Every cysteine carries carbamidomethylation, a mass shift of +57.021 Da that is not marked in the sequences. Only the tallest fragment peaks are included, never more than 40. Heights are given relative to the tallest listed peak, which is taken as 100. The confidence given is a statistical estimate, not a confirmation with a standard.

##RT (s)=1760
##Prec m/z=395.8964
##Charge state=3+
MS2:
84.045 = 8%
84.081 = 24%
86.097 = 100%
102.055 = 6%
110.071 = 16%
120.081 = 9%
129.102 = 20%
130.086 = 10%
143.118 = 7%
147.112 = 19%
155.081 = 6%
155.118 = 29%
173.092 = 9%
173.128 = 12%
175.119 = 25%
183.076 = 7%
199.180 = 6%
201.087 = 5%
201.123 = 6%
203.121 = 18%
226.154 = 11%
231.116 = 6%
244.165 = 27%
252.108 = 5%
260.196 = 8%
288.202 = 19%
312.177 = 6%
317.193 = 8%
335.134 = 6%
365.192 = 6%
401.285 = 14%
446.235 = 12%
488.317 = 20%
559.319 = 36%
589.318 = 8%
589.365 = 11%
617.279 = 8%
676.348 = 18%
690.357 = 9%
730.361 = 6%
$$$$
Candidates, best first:
* VDIHNHILPK | low
Observed mass: 1184.667 Da
What each peak is:
84.081	immonium K-NH3
86.097	immonium L/I
110.071	immonium H
129.102	y1-H2O+
130.086	y1-NH3+
147.112	y1+
226.154	y2-H2O+
244.165	y2+
365.192	int IHN

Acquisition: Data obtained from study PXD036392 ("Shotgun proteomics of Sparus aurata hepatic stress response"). Sampled organism(s): Sparus aurata. Sample conditions: material: liver; trial: overcrowding; time: 54 days. The digestion used trypsin. The mass spectrometer used for acquisition was Q Exactive.